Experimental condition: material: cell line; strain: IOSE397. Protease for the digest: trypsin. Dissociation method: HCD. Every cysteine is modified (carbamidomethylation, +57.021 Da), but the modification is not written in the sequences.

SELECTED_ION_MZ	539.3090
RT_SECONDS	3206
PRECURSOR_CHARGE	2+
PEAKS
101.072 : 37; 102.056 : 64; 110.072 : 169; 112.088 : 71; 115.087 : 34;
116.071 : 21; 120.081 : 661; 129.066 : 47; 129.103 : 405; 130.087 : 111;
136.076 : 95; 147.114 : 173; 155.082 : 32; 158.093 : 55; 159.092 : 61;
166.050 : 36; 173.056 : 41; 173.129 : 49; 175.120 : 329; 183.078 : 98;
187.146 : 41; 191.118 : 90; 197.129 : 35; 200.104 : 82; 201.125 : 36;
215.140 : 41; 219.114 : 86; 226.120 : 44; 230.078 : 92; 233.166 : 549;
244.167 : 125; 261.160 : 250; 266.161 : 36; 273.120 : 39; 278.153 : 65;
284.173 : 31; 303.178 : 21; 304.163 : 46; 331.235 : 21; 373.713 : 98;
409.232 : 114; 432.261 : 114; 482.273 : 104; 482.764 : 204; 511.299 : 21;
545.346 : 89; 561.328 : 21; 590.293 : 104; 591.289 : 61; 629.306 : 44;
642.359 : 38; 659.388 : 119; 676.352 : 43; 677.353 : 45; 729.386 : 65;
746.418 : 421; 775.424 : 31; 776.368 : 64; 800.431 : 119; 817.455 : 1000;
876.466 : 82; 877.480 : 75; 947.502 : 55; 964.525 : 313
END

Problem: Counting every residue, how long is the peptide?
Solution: Number of residues: 9.

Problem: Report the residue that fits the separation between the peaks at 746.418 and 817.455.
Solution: The gap comes to 71.037. The residue that fits is alanine (A), residue mass 71.037.

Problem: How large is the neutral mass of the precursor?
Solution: 1076.603 Da, calculated as (m/z − 1.00728) × 2.

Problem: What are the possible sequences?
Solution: IFASNLKER
Conf.: firm, 99%
Alternatives: none found

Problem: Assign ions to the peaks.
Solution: 102.06 (imm E), 112.09 (imm R-NH3), 120.08 (imm F), 158.09 (y_1-NH3), 175.12 (y_1), 191.12 (internal FA-CO), 219.11 (internal FA), 233.17 (a_2), 261.16 (b_2), 273.12 (internal ASN), 304.16 (y_2), 373.71 (y_6 2+), 409.23 (y_7 2+), 432.26 (y_3), 482.76 (y_8 2+), 545.35 (y_4), 642.36 (y_5-NH3), 659.39 (y_5), 729.39 (y_6-NH3), 746.42 (y_6), 800.43 (y_7-NH3), 817.46 (y_7), 947.50 (y_8-NH3), 964.53 (y_8)

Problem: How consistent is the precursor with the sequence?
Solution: By calculation the m/z is 539.3062, which means an error of +5.2 ppm.

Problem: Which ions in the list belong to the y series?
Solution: y1, y2, y3, y4, y5, y6, y7 and y8.

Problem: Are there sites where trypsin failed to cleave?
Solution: missed=1; after K7.